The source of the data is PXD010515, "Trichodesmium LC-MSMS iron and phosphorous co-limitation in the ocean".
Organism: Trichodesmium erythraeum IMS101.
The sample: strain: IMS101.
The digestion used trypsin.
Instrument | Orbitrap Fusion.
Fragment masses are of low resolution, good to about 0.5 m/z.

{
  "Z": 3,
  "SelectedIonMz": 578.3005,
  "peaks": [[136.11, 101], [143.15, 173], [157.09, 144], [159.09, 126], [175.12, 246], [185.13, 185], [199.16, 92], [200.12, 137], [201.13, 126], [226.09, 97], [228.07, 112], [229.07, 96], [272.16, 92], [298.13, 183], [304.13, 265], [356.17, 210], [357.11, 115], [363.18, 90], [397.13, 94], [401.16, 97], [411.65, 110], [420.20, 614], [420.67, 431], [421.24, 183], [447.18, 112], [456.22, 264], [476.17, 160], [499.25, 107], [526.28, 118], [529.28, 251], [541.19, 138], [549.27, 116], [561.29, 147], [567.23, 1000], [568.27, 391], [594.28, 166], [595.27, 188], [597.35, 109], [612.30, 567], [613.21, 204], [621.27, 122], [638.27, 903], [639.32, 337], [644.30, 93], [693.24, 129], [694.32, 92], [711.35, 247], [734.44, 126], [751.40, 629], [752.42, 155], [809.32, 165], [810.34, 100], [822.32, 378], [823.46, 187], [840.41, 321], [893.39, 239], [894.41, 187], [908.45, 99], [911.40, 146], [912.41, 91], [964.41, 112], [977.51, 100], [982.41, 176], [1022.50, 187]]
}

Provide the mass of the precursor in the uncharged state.
Neutral mass: 1731.880 Da; formula: (m/z − 1.00728) × 3.

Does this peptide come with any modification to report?
None.

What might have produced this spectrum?
QVSPEAVEAALAFGSTR
P(correct): 99%
Close rivals: nothing close

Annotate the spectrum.
y1 (175.12), y3 (363.18), y4 (420.20), y5 (567.23), y6 (638.27), y7 (751.40), y8 (822.32), y10 (1022.50), y11++ (561.29), b2 (228.07), b5 (541.19), b6 (612.30), b7 (711.35), b8 (840.41), b8++ (420.67), b9 (911.40), b9++ (456.22), b10 (982.41), y1-H2O (157.09), y5-H2O (549.27), y6-NH3 (621.27), b3-NH3 (298.13), b6-H2O (594.28), b6-NH3 (595.27), b10-H2O (964.41), a2 (200.12), y8++ or b8-H2O++ (411.65), y9++ or b9-H2O++ (447.18), y9 or b9-H2O (893.39), y5 13C (568.27), b6 13C (613.21), y6 13C (639.32), y7 13C (752.42), y8 13C (823.46), b9 13C (912.41)